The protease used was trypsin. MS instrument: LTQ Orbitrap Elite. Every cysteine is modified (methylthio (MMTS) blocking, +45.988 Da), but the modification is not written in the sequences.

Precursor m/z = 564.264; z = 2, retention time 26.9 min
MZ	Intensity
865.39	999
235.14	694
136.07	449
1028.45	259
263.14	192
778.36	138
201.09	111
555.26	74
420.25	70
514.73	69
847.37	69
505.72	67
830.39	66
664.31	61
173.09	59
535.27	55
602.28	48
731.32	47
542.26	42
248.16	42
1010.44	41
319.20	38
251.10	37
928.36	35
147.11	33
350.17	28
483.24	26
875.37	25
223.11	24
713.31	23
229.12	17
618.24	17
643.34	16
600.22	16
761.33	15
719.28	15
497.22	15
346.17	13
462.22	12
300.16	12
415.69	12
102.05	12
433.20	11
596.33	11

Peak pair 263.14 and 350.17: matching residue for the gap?
The residue matching the gap of 87.03 is serine (S), residue mass 87.03.

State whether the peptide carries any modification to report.
No, none.

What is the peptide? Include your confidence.
1. VYSNEDTATK [99%]

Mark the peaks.
147.11 y1, 248.16 y2, 319.20 y3, 420.25 y4, 535.27 y5, 664.31 y6, 778.36 y7, 865.39 y8, 433.20 y8^2, 1028.45 y9, 514.73 y9^2, 263.14 b2, 350.17 b3, 761.33 y7-NH3, 847.37 y8-H2O, 1010.44 y9-H2O, 505.72 y9-H2O^2, 235.14 a2, 555.26 parent-H2O^2, 173.09 int(TA), 102.05 imm. E, 136.07 imm. Y

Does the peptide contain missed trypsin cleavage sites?
None present.

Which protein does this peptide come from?
eEF-1B gamma (A0A183GLK4), residues 220 to 229; it is shared, with other genes numbering 1.

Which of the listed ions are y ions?
y1, y2, y3, y4, y5, y6, y7, y8 and y9.

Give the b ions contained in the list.
b2 and b3.